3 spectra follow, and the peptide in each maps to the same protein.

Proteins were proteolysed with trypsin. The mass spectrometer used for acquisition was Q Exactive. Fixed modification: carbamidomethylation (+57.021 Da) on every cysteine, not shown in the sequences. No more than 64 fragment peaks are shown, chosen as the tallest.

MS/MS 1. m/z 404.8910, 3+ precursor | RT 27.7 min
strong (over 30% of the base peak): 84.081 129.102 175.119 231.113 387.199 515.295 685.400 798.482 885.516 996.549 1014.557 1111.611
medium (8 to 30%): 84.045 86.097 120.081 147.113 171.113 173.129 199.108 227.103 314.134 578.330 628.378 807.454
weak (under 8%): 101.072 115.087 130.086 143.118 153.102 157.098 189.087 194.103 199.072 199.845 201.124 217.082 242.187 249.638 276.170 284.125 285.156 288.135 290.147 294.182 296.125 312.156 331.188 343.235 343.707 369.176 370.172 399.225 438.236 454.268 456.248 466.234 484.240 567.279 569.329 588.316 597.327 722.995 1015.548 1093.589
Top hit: TPESLGIKPDR (0.99)
Assigned peaks: 175.119 y1+, 290.147 y2+, 387.199 y3+, 194.103 y3++, 515.295 y4+, 628.378 y5+, 685.400 y6+, 798.482 y7+, 885.516 y8+, 1014.557 y9+, 1111.611 y10+, 199.108 b2+, 370.172 y3-NH3+, 249.638 y4-NH3++, 996.549 y9-H2O+, 567.279 b6-H2O+, 171.113 a2+, 173.129 internal SL-CO, 189.087 internal ES-CO, 199.072 internal ES-H2O, 201.124 internal SL, 217.082 internal ES, 227.103 internal PE, 242.187 internal IK, 296.125 internal PES-H2O, 314.134 internal PES, 454.268 internal IKPD, 484.240 internal PESLG, 597.327 internal PESLGI, 84.045 Imm-E-H2O, 84.081 Imm-K-NH3, 86.097 Imm-L/I

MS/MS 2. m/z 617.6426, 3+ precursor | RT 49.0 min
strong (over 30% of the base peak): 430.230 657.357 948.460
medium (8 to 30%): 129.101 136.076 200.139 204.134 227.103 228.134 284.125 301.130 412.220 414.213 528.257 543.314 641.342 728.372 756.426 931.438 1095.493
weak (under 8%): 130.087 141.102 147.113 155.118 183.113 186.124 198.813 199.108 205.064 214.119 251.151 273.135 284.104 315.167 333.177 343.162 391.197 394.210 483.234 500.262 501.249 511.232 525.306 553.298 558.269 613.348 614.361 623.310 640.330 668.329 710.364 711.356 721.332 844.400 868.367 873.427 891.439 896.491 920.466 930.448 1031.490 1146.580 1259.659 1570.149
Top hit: NLYHLSYGM(ox)VNLPEGK (0.99)
Assigned peaks: 147.113 y1+, 204.134 y2+, 333.177 y3+, 430.230 y4+, 543.314 y5+, 657.357 y6+, 756.426 y7+, 228.134 b2+, 391.197 b3+, 528.257 b4+, 641.342 b5+, 728.372 b6+, 891.439 b7+, 948.460 b8+, 1095.493 b9+, 129.101 y1-H2O+, 130.087 y1-NH3+, 186.124 y2-H2O+, 315.167 y3-H2O+, 412.220 y4-H2O+, 525.306 y5-H2O+, 640.330 y6-NH3+, 1146.580 y11-CH4SO+, 1259.659 y12-CH4SO+, 511.232 b4-NH3+, 710.364 b6-H2O+, 873.427 b7-H2O+, 930.448 b8-H2O+, 931.438 b8-NH3+, 1031.490 b9-CH4SO+, 844.400 b15-NH3++, 200.139 a2+, 500.262 a4+, 613.348 a5+, 920.466 a8+, 199.108 internal PE-CO, 205.064 internal GM(ox), 214.119 internal VN, 227.103 internal PE, 251.151 internal HL, 273.135 internal YH-CO, 284.125 internal PEG, 301.130 internal YH, 414.213 internal LYH, 501.249 internal YHLS, 136.076 Imm-Y

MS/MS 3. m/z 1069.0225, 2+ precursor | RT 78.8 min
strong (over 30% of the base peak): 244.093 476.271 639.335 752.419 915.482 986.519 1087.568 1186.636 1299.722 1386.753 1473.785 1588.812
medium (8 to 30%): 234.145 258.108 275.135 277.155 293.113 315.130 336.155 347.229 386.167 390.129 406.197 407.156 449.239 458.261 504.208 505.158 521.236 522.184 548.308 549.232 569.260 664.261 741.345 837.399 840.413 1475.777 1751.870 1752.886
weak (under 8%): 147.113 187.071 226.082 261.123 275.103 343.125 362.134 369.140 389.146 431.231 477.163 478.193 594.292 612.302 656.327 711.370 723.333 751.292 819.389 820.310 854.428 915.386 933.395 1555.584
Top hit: AADQYDSSIVTAYLYELSK (0.99)
Assigned peaks: 147.113 y1+, 234.145 y2+, 347.229 y3+, 476.271 y4+, 639.335 y5+, 752.419 y6+, 915.482 y7+, 986.519 y8+, 1087.568 y9+, 1186.636 y10+, 1299.722 y11+, 1386.753 y12+, 1473.785 y13+, 1588.812 y14+, 1751.870 y15+, 258.108 b3+, 386.167 b4+, 549.232 b5+, 664.261 b6+, 751.292 b7+, 458.261 y4-H2O+, 369.140 b4-NH3+, 820.310 b8-H2O+, 933.395 b9-H2O+, 521.236 a5+, 187.071 internal AD, 244.093 internal DQ, 275.103 internal YE-H2O, 277.155 internal YL, 293.113 internal YE, 315.130 internal ADQ, 336.155 internal TAY, 406.197 internal LYE, 407.156 internal DQY, 449.239 internal TAYL, 478.193 internal ADQY, 522.184 internal DQYD, 569.260 internal YLYE, 1752.886 y15+ 13C

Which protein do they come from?
Arginine--tRNA ligase (argS, A0AAE6IVN8, Treponema phagedenis).

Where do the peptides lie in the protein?
TPESLGIKPDR (191-201), NLYHLSYGMVNLPEGK (372-387), AADQYDSSIVTAYLYELSK (523-541).

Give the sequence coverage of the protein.
They account for 46 of the protein's 590 residues (8%).